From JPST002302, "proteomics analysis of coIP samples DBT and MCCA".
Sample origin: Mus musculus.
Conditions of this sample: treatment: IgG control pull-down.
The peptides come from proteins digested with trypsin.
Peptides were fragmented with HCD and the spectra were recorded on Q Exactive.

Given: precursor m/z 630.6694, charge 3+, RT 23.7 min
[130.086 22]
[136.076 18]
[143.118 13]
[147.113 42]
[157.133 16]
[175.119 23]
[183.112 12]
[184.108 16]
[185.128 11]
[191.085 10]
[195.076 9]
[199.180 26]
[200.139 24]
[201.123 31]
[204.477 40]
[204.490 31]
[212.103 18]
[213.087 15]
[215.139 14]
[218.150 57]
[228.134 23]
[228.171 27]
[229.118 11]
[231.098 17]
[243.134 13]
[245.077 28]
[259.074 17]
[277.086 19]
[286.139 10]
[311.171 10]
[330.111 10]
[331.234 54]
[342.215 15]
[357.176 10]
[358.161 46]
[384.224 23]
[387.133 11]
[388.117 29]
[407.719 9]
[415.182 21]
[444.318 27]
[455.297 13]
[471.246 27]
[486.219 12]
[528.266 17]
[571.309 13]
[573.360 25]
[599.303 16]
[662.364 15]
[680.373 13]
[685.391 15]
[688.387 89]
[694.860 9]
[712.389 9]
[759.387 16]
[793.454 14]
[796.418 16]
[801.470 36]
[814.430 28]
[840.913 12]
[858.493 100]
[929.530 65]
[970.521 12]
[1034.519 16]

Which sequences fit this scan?
1) VKNLTEEM[+15.9949]AGLDEIIAK (very strong)

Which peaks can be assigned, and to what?
147.113 y1 | 218.150 y2 | 331.234 y3 | 444.318 y4 | 573.360 y5 | 688.387 y6 | 801.470 y7 | 858.493 y8 | 929.530 y9 | 228.171 b2 | 342.215 b3 | 455.297 b4 | 685.391 b6 | 814.430 b7 | 407.719 b7++ | 130.086 y1-NH3 | 200.139 y2-H2O | 201.123 y2-NH3 | 796.418 b7-H2O | 157.133 int(IA-CO) | 185.128 int(IA) | 213.087 int(TE-H2O) | 215.139 int(LT) | 228.134 int(NL) | 229.118 int(LD) | 231.098 int(TE) | 243.134 int(EI) | 245.077 int(DE) | 259.074 int(EM[+15.9949]-H2O) | 277.086 int(EM[+15.9949]) | 286.139 int(GLD) | 357.176 int(AGLD) | 358.161 int(LDE) | 415.182 int(GLDE) | 471.246 int(LDEI)